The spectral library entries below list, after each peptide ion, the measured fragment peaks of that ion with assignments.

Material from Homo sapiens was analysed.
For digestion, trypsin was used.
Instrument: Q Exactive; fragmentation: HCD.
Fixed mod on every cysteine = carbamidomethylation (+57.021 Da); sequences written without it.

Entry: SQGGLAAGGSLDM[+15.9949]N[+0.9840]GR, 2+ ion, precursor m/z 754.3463
143.118 (5) [internal GL-CO]
171.113 (4) [internal GL]
175.119 (8) [y1]
181.061 (17)
186.087 (5) [internal QG]
198.087 (7) [b2-H2O]
199.071 (9) [b2-NH3]
216.098 (46) [b2]
228.134 (23) [internal GGL]
232.140 (100) [y2]
255.109 (6) [b3-H2O]
271.176 (8)
273.119 (13) [b3]
284.161 (11)
295.103 (11)
299.170 (14) [internal GGLA]
301.161 (5)
311.171 (16)
312.130 (13) [b4-H2O]
313.113 (13) [b4-NH3]
329.155 (7) [y3-H2O]
330.140 (22) [b4]
339.165 (14)
342.213 (7)
347.167 (15) [y3]
356.157 (6)
370.209 (7)
380.193 (7)
390.175 (5)
398.203 (12)
408.186 (14)
410.203 (12)
415.230 (17) [a5]
425.214 (13) [b5-H2O]
426.196 (8) [b5-NH3]
430.203 (18) [y4-CH4SO]
443.224 (8) [b5]
469.240 (7)
479.225 (11)
486.267 (5) [a6]
494.202 (24) [y4]
496.251 (13) [b6-H2O]
513.302 (5)
514.256 (6) [b6]
553.370 (6)
567.291 (7) [b7-H2O]
609.228 (9) [y5]
722.310 (6) [y6]
745.346 (6) [y7-CH4SO]
802.365 (10) [y8-CH4SO]
809.344 (7) [y7]
859.390 (45) [y9-CH4SO]
866.366 (16) [y8]
923.388 (67) [y9]
930.426 (42) [y10-CH4SO]
994.425 (61) [y10]
1001.464 (43) [y11-CH4SO]
1065.463 (51) [y11]
1114.553 (6) [y12-CH4SO]
1171.571 (7) [y13-CH4SO]
1178.549 (7) [y12]
1228.591 (21) [y14-CH4SO]
1235.574 (6) [y13]
1292.591 (20) [y14]
Conf.: 99%

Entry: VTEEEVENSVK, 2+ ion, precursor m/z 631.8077
110.072 (12)
120.081 (10)
127.050 (5)
128.107 (7)
129.065 (3)
129.102 (36) [y1-H2O]
130.050 (3)
130.086 (9) [y1-NH3]
136.076 (33)
138.090 (3)
141.102 (3)
147.113 (24) [y1]
155.117 (3)
158.093 (3)
159.075 (4)
173.128 (15) [a2]
175.119 (9)
183.113 (13) [b2-H2O]
185.164 (3)
186.087 (3)
187.071 (3)
187.143 (3)
197.128 (6)
199.108 (9)
199.181 (9)
200.139 (3)
201.123 (13) [b2]
202.083 (3)
203.103 (6)
212.103 (3)
213.086 (5)
215.139 (13)
216.098 (3)
217.081 (3)
223.155 (5)
225.123 (3)
226.155 (20)
227.176 (3)
228.134 (3)
229.118 (3)
231.096 (8)
241.082 (5)
243.133 (8)
244.093 (3)
244.165 (100)
259.092 (5)
260.196 (3)
312.155 (5) [b3-H2O]
370.126 (3)
407.228 (9)
447.257 (6) [y4]
576.301 (8) [y5]
637.282 (4)
675.369 (6) [y6]
705.340 (4)
733.388 (3)
804.413 (7) [y7]
906.414 (6)
933.454 (11) [y8]
1019.517 (3)
1036.492 (8)
1044.498 (2) [y9-H2O]
1062.491 (9) [y9]
1163.550 (4) [y10]
Conf.: 99%

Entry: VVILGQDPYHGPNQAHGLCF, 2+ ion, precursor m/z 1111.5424
110.071 (50) [imm H]
120.081 (10) [imm F]
129.102 (27)
130.086 (13)
136.075 (27) [imm Y]
147.112 (26)
171.149 (24) [a2]
175.119 (33)
185.092 (9)
199.144 (100) [b2]
200.103 (10) [internal QA]
211.144 (16)
233.128 (17)
242.112 (8)
282.145 (20)
282.179 (14)
295.139 (10)
305.181 (8)
312.228 (74) [b3]
313.150 (8)
326.117 (22) [y2]
363.203 (9)
376.152 (15) [internal DPY]
381.213 (26)
392.214 (9)
414.199 (25) [internal LGQD]
527.282 (25)
544.277 (23)
633.282 (28) [y5]
671.344 (18)
689.397 (9)
736.835 (8)
738.331 (9)
739.323 (8)
825.450 (45)
849.923 (9)
865.437 (9)
870.790 (36)
871.128 (41)
871.461 (29)
892.445 (17) [b17 2+]
893.464 (36)
899.381 (15) [y16 2+]
934.996 (9)
936.503 (15)
955.928 (19) [y17 2+]
961.482 (18)
1012.476 (9) [y18 2+]
1034.052 (18)
1047.503 (9)
1061.989 (42)
1100.495 (36) [y10]
1103.042 (9) [precursor-NH3 2+]
1121.575 (27)
1122.592 (17) [b10]
1179.617 (15) [b11]
1237.558 (16) [y11]
1307.661 (28)
1497.669 (56) [y13]
1518.752 (9) [b14]
1589.801 (19) [b15]
1612.711 (9) [y14]
1786.920 (9)
1797.765 (27) [y16]
Conf.: 99%